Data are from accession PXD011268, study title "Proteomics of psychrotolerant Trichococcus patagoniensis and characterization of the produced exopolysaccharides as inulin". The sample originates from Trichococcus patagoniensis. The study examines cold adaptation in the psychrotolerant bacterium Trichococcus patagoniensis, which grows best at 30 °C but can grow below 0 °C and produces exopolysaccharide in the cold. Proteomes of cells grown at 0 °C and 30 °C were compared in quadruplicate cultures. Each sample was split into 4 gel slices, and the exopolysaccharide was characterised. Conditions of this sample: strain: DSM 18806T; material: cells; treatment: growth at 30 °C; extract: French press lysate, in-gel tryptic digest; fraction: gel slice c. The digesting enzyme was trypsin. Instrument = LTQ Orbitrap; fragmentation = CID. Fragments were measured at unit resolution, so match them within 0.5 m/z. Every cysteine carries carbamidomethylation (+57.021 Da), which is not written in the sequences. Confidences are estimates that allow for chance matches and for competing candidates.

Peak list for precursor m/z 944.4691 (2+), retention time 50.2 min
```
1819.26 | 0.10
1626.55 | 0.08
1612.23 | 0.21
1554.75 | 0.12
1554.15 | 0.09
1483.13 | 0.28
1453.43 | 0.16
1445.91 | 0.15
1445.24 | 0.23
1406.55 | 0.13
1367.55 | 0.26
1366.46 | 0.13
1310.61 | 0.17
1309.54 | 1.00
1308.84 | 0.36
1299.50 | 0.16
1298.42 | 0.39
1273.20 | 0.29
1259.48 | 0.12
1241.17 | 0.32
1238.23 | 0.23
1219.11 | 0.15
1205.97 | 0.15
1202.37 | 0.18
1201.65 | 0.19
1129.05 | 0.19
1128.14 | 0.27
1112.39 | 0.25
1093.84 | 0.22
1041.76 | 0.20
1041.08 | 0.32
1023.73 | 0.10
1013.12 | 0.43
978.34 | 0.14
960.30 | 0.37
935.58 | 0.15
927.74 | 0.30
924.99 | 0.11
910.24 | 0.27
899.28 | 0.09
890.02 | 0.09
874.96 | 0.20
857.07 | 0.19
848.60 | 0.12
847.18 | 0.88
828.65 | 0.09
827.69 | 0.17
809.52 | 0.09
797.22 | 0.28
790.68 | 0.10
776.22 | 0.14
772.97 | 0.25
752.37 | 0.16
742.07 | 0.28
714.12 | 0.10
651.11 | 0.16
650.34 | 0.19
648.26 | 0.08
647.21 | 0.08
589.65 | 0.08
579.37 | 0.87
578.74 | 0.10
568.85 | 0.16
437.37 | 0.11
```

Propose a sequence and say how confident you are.
AYVTSFTSAIAEELEEK
Confidence: 0.99

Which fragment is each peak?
{"y5": 647.21, "y6": 776.22, "y7": 847.18, "y8": 960.30, "y12": 1366.46, "y13": 1453.43, "y14": 1554.75, "b8": 857.07, "b10": 1041.08, "b11": 1112.39, "b12": 1241.17, "y11-NH3": 1202.37, "b7-H2O": 752.37, "b9-H2O": 910.24, "a7": 742.07, "prec-H2O++": 935.58}

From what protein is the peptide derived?
Ketoacyl reductase (C8U37_11440, A0A2T5IHJ4), residues 153 to 169.

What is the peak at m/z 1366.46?
The peak at m/z 1366.46 is the ion y12, which here means the last 12 residues (FTSAIAEELEEK), charge 1+.

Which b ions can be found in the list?
b8, b10, b11 and b12.